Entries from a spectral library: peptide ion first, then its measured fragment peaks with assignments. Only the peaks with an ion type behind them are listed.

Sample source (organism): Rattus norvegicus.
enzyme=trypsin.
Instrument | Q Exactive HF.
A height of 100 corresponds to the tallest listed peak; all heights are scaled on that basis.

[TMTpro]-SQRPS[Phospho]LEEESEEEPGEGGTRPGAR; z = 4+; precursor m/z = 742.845
175.1187: 18 "y1"
305.2138: 5 "tag ion"
400.2297: 14 "y4"
659.3779: 6 "b3-NH3"
676.4047: 16 "b3"
754.3942: 13 "y8-NH3"
771.4211: 29 "y8"
842.4797: 21 "b5-H3PO4"
940.4576: 7 "b5"
1037.5085: 33 "y11-NH3"
1050.4800: 4 "b16-H3PO4^2+"
1054.5372: 79 "y11"
1183.5791: 20 "y12"
1312.6243: 17 "y13"
1429.7292: 5 "b10-H3PO4"
1440.6693: 14 "b9"
1509.6852: 6 "b10-H2O"
1528.6945: 20 "y15"
1558.7615: 12 "b11-H3PO4"
1657.7386: 12 "y16"
1687.8081: 27 "b12-H3PO4"
1786.7832: 23 "y17"
1816.8484: 35 "b13-H3PO4"
1897.8094: 6 "b13-NH3"
1914.8204: 25 "b13"
2028.9072: 11 "y19"
2194.9768: 29 "y21-H3PO4"
2471.1650: 9 "b20-H3PO4"
2968.3523: 100 "prec"
Estimated confidence: very strong, 98%

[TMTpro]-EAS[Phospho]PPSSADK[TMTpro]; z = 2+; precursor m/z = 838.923
305.2139: 11 "tag ion"
406.2615: 6 "a1"
434.2561: 27 "b1"
451.3191: 27 "y1"
477.2982: 2 "a2"
505.2932: 13 "b2"
555.2398: 7 "int. PPSSAD"
566.3461: 9 "y2"
573.3107: 3 "y9-H3PO4^2+"
574.3145: 93 "b3-H3PO4"
637.3829: 7 "y3"
671.3666: 5 "b4-H3PO4"
724.4147: 7 "y4"
811.4454: 7 "y5"
855.4521: 2 "b6-H3PO4"
890.4885: 2 "y6-H2O"
908.4993: 20 "y6"
942.4840: 2 "b7-H3PO4"
987.5432: 8 "y7-H2O"
1005.5518: 100 "y7"
1013.5212: 3 "b8-H3PO4"
1074.5751: 8 "y8-H3PO4"
1128.5476: 13 "b9-H3PO4"
1145.6113: 9 "y9-H3PO4"
1226.5277: 2 "b9"
1676.8347: 22 "prec"
Estimated confidence: very strong, 99%